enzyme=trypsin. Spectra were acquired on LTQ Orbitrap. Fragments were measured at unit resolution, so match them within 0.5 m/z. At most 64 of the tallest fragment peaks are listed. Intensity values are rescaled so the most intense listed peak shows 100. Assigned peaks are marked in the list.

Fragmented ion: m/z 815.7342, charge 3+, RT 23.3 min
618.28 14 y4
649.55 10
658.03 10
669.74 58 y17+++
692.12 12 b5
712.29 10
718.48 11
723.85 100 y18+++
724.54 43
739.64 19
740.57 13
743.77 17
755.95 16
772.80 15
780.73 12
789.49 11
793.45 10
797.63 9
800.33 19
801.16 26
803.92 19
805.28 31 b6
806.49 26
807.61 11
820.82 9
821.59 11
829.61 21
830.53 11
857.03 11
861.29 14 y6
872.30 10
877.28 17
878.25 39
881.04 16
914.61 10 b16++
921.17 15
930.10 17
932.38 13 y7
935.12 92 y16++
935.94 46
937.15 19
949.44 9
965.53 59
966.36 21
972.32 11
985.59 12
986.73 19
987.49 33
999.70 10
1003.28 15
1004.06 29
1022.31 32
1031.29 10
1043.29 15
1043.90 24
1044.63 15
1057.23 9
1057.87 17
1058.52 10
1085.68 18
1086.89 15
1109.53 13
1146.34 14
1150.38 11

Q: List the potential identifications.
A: {"FEYHDIPANLVDVANEWREK": "99%"}

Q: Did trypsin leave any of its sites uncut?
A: Yes, 1; the enzyme did not cut after R18.